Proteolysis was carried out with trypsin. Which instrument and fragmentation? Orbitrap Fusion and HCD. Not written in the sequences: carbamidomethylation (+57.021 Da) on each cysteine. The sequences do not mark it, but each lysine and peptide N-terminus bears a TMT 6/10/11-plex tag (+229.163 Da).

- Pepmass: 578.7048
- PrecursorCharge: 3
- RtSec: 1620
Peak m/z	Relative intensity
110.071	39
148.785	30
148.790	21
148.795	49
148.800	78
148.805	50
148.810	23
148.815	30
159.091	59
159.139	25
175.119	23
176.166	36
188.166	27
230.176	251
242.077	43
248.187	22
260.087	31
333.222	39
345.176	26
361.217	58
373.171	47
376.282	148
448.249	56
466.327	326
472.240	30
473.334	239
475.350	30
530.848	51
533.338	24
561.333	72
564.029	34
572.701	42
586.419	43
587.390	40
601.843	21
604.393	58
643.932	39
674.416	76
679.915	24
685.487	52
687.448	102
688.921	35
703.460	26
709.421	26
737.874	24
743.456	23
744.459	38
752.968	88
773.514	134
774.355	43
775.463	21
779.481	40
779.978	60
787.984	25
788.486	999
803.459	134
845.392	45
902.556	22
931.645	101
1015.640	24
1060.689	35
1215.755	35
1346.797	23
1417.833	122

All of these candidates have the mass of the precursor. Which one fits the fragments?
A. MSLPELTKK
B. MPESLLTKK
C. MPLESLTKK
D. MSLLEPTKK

Best fit: D
b and y ion matches: 8 for A, 4 for B, 4 for C and 14 for D.

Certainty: secure
Peak annotations: 376.282 (y(1)) | 931.645 (y(4)) | 466.327 (y(4)(2+)) | 1060.689 (y(5)) | 530.848 (y(5)(2+)) | 587.390 (y(6)(2+)) | 643.932 (y(7)(2+)) | 687.448 (y(8)(2+)) | 361.217 (b(1)) | 448.249 (b(2)) | 561.333 (b(3)) | 674.416 (b(4)) | 803.459 (b(5)) | 679.915 (b(8)(2+)) | 333.222 (a(1)) | 533.338 (a(3)) | 775.463 (a(5)) | 572.701 (precursor-18(3+))